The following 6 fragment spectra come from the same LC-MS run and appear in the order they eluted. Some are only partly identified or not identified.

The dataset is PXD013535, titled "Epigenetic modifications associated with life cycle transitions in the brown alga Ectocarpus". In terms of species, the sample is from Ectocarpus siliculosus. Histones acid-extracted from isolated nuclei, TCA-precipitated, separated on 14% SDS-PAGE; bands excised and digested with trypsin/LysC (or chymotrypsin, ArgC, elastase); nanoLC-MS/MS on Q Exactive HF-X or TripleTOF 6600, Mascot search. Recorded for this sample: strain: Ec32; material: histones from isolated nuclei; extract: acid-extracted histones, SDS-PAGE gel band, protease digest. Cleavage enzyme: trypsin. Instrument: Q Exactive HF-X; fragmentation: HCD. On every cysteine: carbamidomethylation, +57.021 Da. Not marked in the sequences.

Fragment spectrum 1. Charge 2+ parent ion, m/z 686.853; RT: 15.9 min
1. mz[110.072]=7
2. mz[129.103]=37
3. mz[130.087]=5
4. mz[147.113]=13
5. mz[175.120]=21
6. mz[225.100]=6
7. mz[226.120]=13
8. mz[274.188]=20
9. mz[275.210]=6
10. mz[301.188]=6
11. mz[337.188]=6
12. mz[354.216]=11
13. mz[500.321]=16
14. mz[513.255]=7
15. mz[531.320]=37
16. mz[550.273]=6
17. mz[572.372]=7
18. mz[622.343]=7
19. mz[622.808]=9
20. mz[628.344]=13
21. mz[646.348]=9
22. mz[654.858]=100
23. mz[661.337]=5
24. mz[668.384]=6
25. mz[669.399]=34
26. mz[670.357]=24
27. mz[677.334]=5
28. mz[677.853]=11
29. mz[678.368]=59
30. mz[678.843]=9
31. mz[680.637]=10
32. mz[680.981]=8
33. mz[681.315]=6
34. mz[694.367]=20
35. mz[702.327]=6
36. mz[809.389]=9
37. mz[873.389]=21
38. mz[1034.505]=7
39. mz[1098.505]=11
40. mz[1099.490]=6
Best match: RAPNEM(+15.99)SAPQKK [90%]
PTMs: oxidation on M6; Theoretical neutral mass: 1371.6929 Da; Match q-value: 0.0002; From protein: Proteasome subunit alpha type (Esi_0022_0053, D8LID9); Precursor neutral mass: 1371.691 Da
Assigned peaks:
1. mz[110.072]=7 <none>
2. mz[129.103]=37 <y1-H2O>
3. mz[130.087]=5 <y1-NH3>
4. mz[147.113]=13 <y1>
5. mz[175.120]=21 <none>
6. mz[225.100]=6 <none>
7. mz[226.120]=13 <none>
8. mz[274.188]=20 <none>
9. mz[275.210]=6 <y2>
10. mz[301.188]=6 <none>
11. mz[337.188]=6 <none>
12. mz[354.216]=11 <none>
13. mz[500.321]=16 <y4>
14. mz[513.255]=7 <none>
15. mz[531.320]=37 <none>
16. mz[550.273]=6 <b5-H2O>
17. mz[572.372]=7 <none>
18. mz[622.343]=7 <none>
19. mz[622.808]=9 <none>
20. mz[628.344]=13 <none>
21. mz[646.348]=9 <none>
22. mz[654.858]=100 <precursor-CH4SO(2+)>
23. mz[661.337]=5 <none>
24. mz[668.384]=6 <none>
25. mz[669.399]=34 <none>
26. mz[670.357]=24 <none>
27. mz[677.334]=5 <none>
28. mz[677.853]=11 <precursor-H2O(2+)>
29. mz[678.368]=59 <none>
30. mz[678.843]=9 <none>
31. mz[680.637]=10 <none>
32. mz[680.981]=8 <none>
33. mz[681.315]=6 <none>
34. mz[694.367]=20 <none>
35. mz[702.327]=6 <none>
36. mz[809.389]=9 <b8-CH4SO>
37. mz[873.389]=21 <b8>
38. mz[1034.505]=7 <b10-CH4SO>
39. mz[1098.505]=11 <b10>
40. mz[1099.490]=6 <none>

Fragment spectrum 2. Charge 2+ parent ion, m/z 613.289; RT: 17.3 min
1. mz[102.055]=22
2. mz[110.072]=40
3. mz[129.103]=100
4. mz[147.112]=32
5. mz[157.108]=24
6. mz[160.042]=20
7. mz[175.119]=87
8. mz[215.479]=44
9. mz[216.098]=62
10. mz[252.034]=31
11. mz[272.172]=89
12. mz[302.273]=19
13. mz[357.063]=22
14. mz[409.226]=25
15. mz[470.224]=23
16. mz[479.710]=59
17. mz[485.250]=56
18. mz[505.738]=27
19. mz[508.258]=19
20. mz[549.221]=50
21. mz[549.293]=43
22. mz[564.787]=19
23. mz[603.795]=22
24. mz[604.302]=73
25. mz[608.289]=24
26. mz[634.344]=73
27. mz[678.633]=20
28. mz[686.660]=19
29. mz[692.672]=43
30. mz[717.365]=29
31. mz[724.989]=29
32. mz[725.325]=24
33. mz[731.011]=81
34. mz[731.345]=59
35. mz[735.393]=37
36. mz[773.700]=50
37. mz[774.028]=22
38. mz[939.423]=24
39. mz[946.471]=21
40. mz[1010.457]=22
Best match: TNAGM(+15.99)TPQHPR [99%]
PTMs: oxidation on M5; Theoretical neutral mass: 1224.5670 Da; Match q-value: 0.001; From protein: Uncharacterized protein (Esi_0173_0067, D7FN35); Precursor neutral mass: 1224.563 Da
Assigned peaks:
1. mz[102.055]=22 <none>
2. mz[110.072]=40 <immonium H>
3. mz[129.103]=100 <none>
4. mz[147.112]=32 <none>
5. mz[157.108]=24 <y1-H2O>
6. mz[160.042]=20 <none>
7. mz[175.119]=87 <y1>
8. mz[215.479]=44 <none>
9. mz[216.098]=62 <b2>
10. mz[252.034]=31 <none>
11. mz[272.172]=89 <y2>
12. mz[302.273]=19 <none>
13. mz[357.063]=22 <none>
14. mz[409.226]=25 <y3>
15. mz[470.224]=23 <y8(2+)>
16. mz[479.710]=59 <none>
17. mz[485.250]=56 <none>
18. mz[505.738]=27 <y9(2+)>
19. mz[508.258]=19 <none>
20. mz[549.221]=50 <none>
21. mz[549.293]=43 <none>
22. mz[564.787]=19 <none>
23. mz[603.795]=22 <none>
24. mz[604.302]=73 <none>
25. mz[608.289]=24 <none>
26. mz[634.344]=73 <y5>
27. mz[678.633]=20 <none>
28. mz[686.660]=19 <none>
29. mz[692.672]=43 <none>
30. mz[717.365]=29 <none>
31. mz[724.989]=29 <none>
32. mz[725.325]=24 <none>
33. mz[731.011]=81 <none>
34. mz[731.345]=59 <none>
35. mz[735.393]=37 <y6>
36. mz[773.700]=50 <none>
37. mz[774.028]=22 <none>
38. mz[939.423]=24 <none>
39. mz[946.471]=21 <none>
40. mz[1010.457]=22 <none>

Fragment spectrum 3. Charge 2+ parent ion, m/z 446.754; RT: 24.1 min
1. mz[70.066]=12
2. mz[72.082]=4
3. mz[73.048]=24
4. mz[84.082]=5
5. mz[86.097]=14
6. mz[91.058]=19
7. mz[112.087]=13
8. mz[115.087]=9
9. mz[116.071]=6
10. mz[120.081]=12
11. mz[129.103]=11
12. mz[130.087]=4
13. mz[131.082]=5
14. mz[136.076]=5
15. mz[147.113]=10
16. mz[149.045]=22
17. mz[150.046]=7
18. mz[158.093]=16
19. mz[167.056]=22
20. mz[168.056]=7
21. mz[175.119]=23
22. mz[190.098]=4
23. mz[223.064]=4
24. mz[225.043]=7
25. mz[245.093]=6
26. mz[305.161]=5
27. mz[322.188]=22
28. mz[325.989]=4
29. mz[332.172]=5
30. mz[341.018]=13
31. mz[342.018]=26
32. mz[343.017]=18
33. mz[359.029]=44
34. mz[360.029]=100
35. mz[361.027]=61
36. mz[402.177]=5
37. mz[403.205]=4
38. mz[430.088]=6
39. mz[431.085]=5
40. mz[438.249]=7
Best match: RVVESFR [90%]
PTMs: none; Theoretical neutral mass: 891.4926 Da; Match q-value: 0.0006; From protein: Similar to photosystem II oxygen evolving complex protein PsbP in Synechococcus (psbP, D7FNF2); Precursor neutral mass: 891.493 Da
Assigned peaks:
1. mz[70.066]=12 <none>
2. mz[72.082]=4 <immonium V>
3. mz[73.048]=24 <none>
4. mz[84.082]=5 <none>
5. mz[86.097]=14 <none>
6. mz[91.058]=19 <none>
7. mz[112.087]=13 <immonium R-NH3>
8. mz[115.087]=9 <none>
9. mz[116.071]=6 <none>
10. mz[120.081]=12 <immonium F>
11. mz[129.103]=11 <none>
12. mz[130.087]=4 <none>
13. mz[131.082]=5 <none>
14. mz[136.076]=5 <none>
15. mz[147.113]=10 <none>
16. mz[149.045]=22 <none>
17. mz[150.046]=7 <none>
18. mz[158.093]=16 <y1-NH3>
19. mz[167.056]=22 <none>
20. mz[168.056]=7 <none>
21. mz[175.119]=23 <y1>
22. mz[190.098]=4 <none>
23. mz[223.064]=4 <none>
24. mz[225.043]=7 <none>
25. mz[245.093]=6 <none>
26. mz[305.161]=5 <y2-NH3>
27. mz[322.188]=22 <y2>
28. mz[325.989]=4 <none>
29. mz[332.172]=5 <none>
30. mz[341.018]=13 <none>
31. mz[342.018]=26 <none>
32. mz[343.017]=18 <none>
33. mz[359.029]=44 <none>
34. mz[360.029]=100 <none>
35. mz[361.027]=61 <none>
36. mz[402.177]=5 <none>
37. mz[403.205]=4 <none>
38. mz[430.088]=6 <none>
39. mz[431.085]=5 <none>
40. mz[438.249]=7 <precursor-NH3(2+)>

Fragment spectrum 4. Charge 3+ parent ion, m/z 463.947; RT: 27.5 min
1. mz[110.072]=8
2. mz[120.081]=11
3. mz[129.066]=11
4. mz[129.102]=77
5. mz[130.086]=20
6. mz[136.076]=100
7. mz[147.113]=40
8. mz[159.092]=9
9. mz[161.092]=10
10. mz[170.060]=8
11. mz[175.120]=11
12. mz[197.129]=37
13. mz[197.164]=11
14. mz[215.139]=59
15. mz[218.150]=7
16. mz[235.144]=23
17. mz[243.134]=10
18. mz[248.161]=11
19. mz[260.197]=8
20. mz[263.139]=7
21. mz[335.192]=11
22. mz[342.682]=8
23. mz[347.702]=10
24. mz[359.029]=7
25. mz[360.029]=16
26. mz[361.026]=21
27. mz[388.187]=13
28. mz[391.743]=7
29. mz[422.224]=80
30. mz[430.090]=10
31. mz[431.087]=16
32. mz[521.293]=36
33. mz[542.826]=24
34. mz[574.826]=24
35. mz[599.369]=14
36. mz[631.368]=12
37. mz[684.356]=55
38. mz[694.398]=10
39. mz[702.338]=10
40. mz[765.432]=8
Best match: KITTAM(+15.99)RLVAAAK [90%]
PTMs: oxidation on M6; Theoretical neutral mass: 1388.8174 Da; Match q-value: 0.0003; From protein: ATP synthase gamma chain, chloroplastic (ATP, D8LBF0); Precursor neutral mass: 1388.819 Da
Assigned peaks:
1. mz[110.072]=8 <none>
2. mz[120.081]=11 <none>
3. mz[129.066]=11 <none>
4. mz[129.102]=77 <y1-H2O>
5. mz[130.086]=20 <y1-NH3>
6. mz[136.076]=100 <none>
7. mz[147.113]=40 <y1>
8. mz[159.092]=9 <none>
9. mz[161.092]=10 <none>
10. mz[170.060]=8 <none>
11. mz[175.120]=11 <none>
12. mz[197.129]=37 <none>
13. mz[197.164]=11 <none>
14. mz[215.139]=59 <none>
15. mz[218.150]=7 <y2>
16. mz[235.144]=23 <none>
17. mz[243.134]=10 <none>
18. mz[248.161]=11 <none>
19. mz[260.197]=8 <none>
20. mz[263.139]=7 <none>
21. mz[335.192]=11 <none>
22. mz[342.682]=8 <none>
23. mz[347.702]=10 <none>
24. mz[359.029]=7 <none>
25. mz[360.029]=16 <none>
26. mz[361.026]=21 <none>
27. mz[388.187]=13 <none>
28. mz[391.743]=7 <none>
29. mz[422.224]=80 <none>
30. mz[430.090]=10 <none>
31. mz[431.087]=16 <none>
32. mz[521.293]=36 <none>
33. mz[542.826]=24 <y11-CH4SO(2+)>
34. mz[574.826]=24 <y11(2+)>
35. mz[599.369]=14 <y12-CH4SO(2+)>
36. mz[631.368]=12 <y12(2+)>
37. mz[684.356]=55 <none>
38. mz[694.398]=10 <none>
39. mz[702.338]=10 <none>
40. mz[765.432]=8 <none>

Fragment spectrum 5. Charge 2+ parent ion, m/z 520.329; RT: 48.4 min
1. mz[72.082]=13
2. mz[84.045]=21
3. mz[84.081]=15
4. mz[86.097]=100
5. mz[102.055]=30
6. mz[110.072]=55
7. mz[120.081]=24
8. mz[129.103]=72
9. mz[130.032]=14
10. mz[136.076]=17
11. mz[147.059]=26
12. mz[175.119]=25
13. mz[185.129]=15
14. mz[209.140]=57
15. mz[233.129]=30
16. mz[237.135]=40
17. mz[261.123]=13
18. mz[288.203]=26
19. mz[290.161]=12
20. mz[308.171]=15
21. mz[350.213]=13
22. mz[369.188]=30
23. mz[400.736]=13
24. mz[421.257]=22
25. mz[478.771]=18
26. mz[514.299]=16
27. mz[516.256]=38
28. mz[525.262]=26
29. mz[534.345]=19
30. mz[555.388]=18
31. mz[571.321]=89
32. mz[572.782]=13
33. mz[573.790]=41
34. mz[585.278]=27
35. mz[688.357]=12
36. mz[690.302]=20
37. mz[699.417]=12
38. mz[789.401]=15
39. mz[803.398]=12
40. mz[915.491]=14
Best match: AATLQPVVIK [60%]
Precursor neutral mass: 1038.643 Da
Assigned peaks:
1. mz[72.082]=13 <immonium V>
2. mz[84.045]=21 <immonium Q-NH3>
3. mz[84.081]=15 <immonium K-NH3>
4. mz[86.097]=100 <immonium L/I>
5. mz[102.055]=30 <none>
6. mz[110.072]=55 <none>
7. mz[120.081]=24 <none>
8. mz[129.103]=72 <y1-H2O>
9. mz[130.032]=14 <none>
10. mz[136.076]=17 <none>
11. mz[147.059]=26 <none>
12. mz[175.119]=25 <none>
13. mz[185.129]=15 <none>
14. mz[209.140]=57 <none>
15. mz[233.129]=30 <none>
16. mz[237.135]=40 <none>
17. mz[261.123]=13 <none>
18. mz[288.203]=26 <none>
19. mz[290.161]=12 <none>
20. mz[308.171]=15 <none>
21. mz[350.213]=13 <none>
22. mz[369.188]=30 <none>
23. mz[400.736]=13 <none>
24. mz[421.257]=22 <none>
25. mz[478.771]=18 <none>
26. mz[514.299]=16 <none>
27. mz[516.256]=38 <none>
28. mz[525.262]=26 <none>
29. mz[534.345]=19 <none>
30. mz[555.388]=18 <y5>
31. mz[571.321]=89 <none>
32. mz[572.782]=13 <none>
33. mz[573.790]=41 <none>
34. mz[585.278]=27 <none>
35. mz[688.357]=12 <none>
36. mz[690.302]=20 <none>
37. mz[699.417]=12 <none>
38. mz[789.401]=15 <none>
39. mz[803.398]=12 <none>
40. mz[915.491]=14 <none>
Looks chimeric with: HVAILLDTKGPEIR (3+, m/z 521.31): y1 175.119, b2 237.135, y2 288.203, b3 308.171, b4 421.257, y4 514.299, y5 571.321, y6 699.417, y8 915.491

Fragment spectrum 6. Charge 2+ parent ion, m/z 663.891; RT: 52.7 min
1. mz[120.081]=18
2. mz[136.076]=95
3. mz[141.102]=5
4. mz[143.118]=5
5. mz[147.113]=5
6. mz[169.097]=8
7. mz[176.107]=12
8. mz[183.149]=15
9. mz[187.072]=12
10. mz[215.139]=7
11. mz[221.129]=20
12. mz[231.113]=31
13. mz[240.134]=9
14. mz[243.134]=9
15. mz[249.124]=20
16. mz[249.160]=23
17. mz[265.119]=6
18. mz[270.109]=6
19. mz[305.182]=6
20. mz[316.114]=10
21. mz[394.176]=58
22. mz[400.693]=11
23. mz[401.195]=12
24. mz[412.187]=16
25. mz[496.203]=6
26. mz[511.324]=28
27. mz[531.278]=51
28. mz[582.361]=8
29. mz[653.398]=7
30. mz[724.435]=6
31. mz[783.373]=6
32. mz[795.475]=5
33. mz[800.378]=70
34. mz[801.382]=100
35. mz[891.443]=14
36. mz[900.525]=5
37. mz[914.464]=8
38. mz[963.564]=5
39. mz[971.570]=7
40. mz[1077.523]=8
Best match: ELIAGLEGQLRK [90%]
PTMs: none; Theoretical neutral mass: 1325.7667 Da; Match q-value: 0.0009; From protein: TIC 20 related, plastid import (TIC, D8LTM8); Precursor neutral mass: 1325.767 Da
Assigned peaks:
1. mz[120.081]=18 <none>
2. mz[136.076]=95 <none>
3. mz[141.102]=5 <none>
4. mz[143.118]=5 <none>
5. mz[147.113]=5 <y1>
6. mz[169.097]=8 <none>
7. mz[176.107]=12 <none>
8. mz[183.149]=15 <none>
9. mz[187.072]=12 <none>
10. mz[215.139]=7 <a2>
11. mz[221.129]=20 <none>
12. mz[231.113]=31 <none>
13. mz[240.134]=9 <none>
14. mz[243.134]=9 <b2>
15. mz[249.124]=20 <none>
16. mz[249.160]=23 <none>
17. mz[265.119]=6 <none>
18. mz[270.109]=6 <none>
19. mz[305.182]=6 <none>
20. mz[316.114]=10 <none>
21. mz[394.176]=58 <none>
22. mz[400.693]=11 <none>
23. mz[401.195]=12 <none>
24. mz[412.187]=16 <none>
25. mz[496.203]=6 <none>
26. mz[511.324]=28 <none>
27. mz[531.278]=51 <none>
28. mz[582.361]=8 <none>
29. mz[653.398]=7 <none>
30. mz[724.435]=6 <none>
31. mz[783.373]=6 <none>
32. mz[795.475]=5 <none>
33. mz[800.378]=70 <none>
34. mz[801.382]=100 <none>
35. mz[891.443]=14 <none>
36. mz[900.525]=5 <y8>
37. mz[914.464]=8 <none>
38. mz[963.564]=5 <none>
39. mz[971.570]=7 <y9>
40. mz[1077.523]=8 <none>
Looks chimeric with: GEEIEEGAAAAPAAAAAPPVAK (3+, m/z 664.34): b2 187.072, b3 316.114, y5 511.324, y6 582.361, y7 653.398, y8 724.435, y9 795.475, y11 963.564